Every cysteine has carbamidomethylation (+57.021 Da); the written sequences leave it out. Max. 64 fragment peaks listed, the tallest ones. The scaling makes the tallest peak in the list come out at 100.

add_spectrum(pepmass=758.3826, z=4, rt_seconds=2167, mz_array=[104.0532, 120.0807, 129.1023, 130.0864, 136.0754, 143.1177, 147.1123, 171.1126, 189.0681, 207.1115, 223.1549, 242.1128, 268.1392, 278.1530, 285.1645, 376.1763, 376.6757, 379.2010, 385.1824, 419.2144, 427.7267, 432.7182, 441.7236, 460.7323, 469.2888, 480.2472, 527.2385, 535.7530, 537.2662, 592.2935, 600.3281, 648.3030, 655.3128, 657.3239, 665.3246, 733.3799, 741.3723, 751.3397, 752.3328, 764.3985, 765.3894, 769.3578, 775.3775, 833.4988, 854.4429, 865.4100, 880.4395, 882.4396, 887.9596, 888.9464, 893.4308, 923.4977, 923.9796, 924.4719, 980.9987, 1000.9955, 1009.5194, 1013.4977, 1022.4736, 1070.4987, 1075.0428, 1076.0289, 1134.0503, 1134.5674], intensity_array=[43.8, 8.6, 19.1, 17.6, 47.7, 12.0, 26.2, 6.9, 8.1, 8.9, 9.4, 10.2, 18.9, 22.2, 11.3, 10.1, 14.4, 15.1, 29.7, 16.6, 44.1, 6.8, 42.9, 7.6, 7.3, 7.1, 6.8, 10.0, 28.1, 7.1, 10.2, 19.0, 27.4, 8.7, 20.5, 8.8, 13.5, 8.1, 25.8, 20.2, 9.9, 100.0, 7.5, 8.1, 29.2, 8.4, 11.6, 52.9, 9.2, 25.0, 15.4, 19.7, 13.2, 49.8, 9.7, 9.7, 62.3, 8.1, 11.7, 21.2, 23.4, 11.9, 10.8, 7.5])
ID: QRPTGDNIMGIAARPPVAYEEVQGTTMK
Probability: 0.99
Next best: n/a
Modified residues: none
Theoretical neutral mass: 3029.5063 Da
Error: -1.6 ppm
Intensity explained: 85%
Protein match: Inter-alpha-trypsin inhibitor heavy chain H3 isoform X1 (LOC106583443, A0A1S3P657)
Species: Salmo salar
Precursor neutral mass: 3029.501 Da
Peaks accounted for: 104.05 Imm-M | 129.10 y1-H2O | 130.09 y1-NH3 | 136.08 Imm-Y | 143.12 int. GI-CO | 147.11 y1 | 171.11 int. GI | 189.07 int. MG | 268.14 b2-NH3 | 278.15 y2 | 285.16 b2 | 376.18 b7-H2O^2+ | 376.68 b7-NH3^2+ | 379.20 y3 | 385.18 b7^2+ | 432.72 b8-H2O^2+ | 441.72 b8^2+ | 480.25 y4 | 527.24 b10-NH3^2+ | 535.75 b10^2+ | 537.27 y5 | 592.29 b11^2+ | 648.30 y6-NH3 | 655.31 b6 | 657.32 int. PPVAYE | 665.32 y6 | 741.37 b14^2+ | 751.34 b7-H2O | 752.33 b7-NH3 | 764.40 y7 | 769.36 b7 | 775.38 y14^2+ | 854.44 a8 | 865.41 b8-NH3 | 880.44 y16-NH3^2+ | 882.44 b8 | 887.96 b17^2+ | 888.95 y16^2+ | 893.43 y8 | 923.50 b18^2+ | 924.47 y17^2+ | 981.00 y18^2+ | 1001.00 y19-NH3^2+ | 1009.52 y19^2+ | 1013.50 b9 | 1022.47 y9 | 1070.50 b10 | 1075.04 y20^2+ | 1134.05 b21^2+

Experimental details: The sample originates from Salmo salar. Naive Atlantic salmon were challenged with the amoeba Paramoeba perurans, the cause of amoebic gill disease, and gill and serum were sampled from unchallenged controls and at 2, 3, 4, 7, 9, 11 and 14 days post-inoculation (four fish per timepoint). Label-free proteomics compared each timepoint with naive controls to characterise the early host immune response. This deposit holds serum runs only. Conditions of this sample: material: blood serum. The peptides come from proteins digested with trypsin. Instrument: Q Exactive; fragmentation: HCD.